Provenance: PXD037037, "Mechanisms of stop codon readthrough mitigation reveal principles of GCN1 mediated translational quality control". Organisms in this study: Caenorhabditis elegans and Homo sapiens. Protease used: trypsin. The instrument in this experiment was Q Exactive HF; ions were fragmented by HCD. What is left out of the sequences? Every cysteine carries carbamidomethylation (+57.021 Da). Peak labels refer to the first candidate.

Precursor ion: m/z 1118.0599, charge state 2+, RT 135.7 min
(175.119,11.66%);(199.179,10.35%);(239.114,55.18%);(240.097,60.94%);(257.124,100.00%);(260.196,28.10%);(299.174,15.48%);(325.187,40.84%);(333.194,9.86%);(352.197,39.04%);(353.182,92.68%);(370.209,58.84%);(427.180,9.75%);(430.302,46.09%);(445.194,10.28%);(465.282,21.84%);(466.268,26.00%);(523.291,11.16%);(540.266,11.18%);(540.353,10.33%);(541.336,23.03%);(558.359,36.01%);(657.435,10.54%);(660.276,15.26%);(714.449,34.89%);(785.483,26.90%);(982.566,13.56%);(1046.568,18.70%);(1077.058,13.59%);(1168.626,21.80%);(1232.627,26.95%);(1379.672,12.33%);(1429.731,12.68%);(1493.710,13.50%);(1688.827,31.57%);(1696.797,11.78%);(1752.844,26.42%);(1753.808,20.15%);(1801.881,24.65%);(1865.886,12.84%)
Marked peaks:
  239.114 b2-H2O
  240.097 b2-NH3
  257.124 b2
  260.196 y2
  352.197 b3-H2O
  353.182 b3-NH3
  370.209 b3
  430.302 y4
  465.282 b4-H2O
  466.268 b4-NH3
  523.291 b5-NH3
  541.336 y5-NH3
  558.359 y5
  657.435 y6
  714.449 y7
  785.483 y8
  982.566 y10-CH4SO
  1046.568 y10
  1168.626 y12-CH4SO
  1232.627 y12
  1379.672 y13
  1429.731 y14-CH4SO
  1688.827 y17-CH4SO
  1752.844 y17
  1865.886 y18
Rank 1: QQILGSDNFGENM[Oxidation]AGVQGLLK
Probability correct: 0.99
Runners-up: none found
Molecular formula: C95H155N27O33S; Precursor mass error: +2.3 ppm; Cleavages seen: 12 of 20; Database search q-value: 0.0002; Source protein: Spectrin alpha chain (spc-1, Q21408); Species: Caenorhabditis elegans; Measured neutral mass: 2234.105 Da; Residues whose order the peaks leave open: G5-N8, G10-E11, N12-M13, G18-L19, L20-K21